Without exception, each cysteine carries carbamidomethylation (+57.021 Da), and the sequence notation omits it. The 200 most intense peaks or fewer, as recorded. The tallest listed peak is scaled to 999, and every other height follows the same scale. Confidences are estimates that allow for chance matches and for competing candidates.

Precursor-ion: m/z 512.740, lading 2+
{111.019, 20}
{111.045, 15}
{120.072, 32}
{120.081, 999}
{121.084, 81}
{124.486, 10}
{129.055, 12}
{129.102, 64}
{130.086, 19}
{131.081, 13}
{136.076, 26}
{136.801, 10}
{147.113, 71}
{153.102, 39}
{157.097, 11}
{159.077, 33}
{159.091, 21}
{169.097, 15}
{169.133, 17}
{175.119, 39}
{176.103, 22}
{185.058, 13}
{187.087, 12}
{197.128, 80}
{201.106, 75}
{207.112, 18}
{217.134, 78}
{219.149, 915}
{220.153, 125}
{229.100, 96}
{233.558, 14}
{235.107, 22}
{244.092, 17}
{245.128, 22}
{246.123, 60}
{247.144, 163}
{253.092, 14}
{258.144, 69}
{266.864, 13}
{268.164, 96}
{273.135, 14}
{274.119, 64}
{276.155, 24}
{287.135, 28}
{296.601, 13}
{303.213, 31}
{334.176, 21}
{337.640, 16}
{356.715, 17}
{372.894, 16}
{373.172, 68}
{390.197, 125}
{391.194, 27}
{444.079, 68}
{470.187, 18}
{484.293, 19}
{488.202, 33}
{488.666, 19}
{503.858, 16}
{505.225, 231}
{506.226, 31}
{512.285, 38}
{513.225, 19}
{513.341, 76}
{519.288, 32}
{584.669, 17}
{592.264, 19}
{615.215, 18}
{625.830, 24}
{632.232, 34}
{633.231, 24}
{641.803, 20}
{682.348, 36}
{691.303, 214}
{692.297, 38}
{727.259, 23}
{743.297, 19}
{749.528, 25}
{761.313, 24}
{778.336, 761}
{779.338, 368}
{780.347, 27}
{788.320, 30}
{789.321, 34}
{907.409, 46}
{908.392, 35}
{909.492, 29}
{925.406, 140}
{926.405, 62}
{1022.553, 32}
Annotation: 147.113 (y1 +K) | 276.155 (y2 +E) | 390.197 (y3 +N) | 505.225 (y4 +D) | 691.303 (y5 +W) | 778.336 (y6 +S) | 925.406 (y7 +F) | 247.144 (b2 +VF) | 334.176 (b3 +S) | 129.102 (y1-H2O) | 130.086 (y1-NH3) | 258.144 (y2-H2O) | 373.172 (y3-NH3) | 488.202 (y4-NH3) | 337.640 (y5-NH3^2) | 761.313 (y6-NH3) | 219.149 (a2) | 207.112 (FS-CO internal) | 235.107 (FS internal) | 244.092 (NE internal) | 246.123 (SW-CO internal) | 274.119 (SW internal) | 120.081 (immonium F) | 159.091 (immonium W) | 121.084 (immonium F 13C) | 220.153 (a2 13C) | 506.226 (y4 13C) | 779.338 (y6 13C) | 780.347 (y6 13C2) | 926.405 (y7 13C)
Sequence: VFSWDNEK - 99%
PTMs: none
Calculated monoisotopic mass: 1023.4662 Da
Species: Homo sapiens
Observed mass: 1023.465 Da

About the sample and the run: The specimen is from Homo sapiens. The experiment used HCD for fragmentation.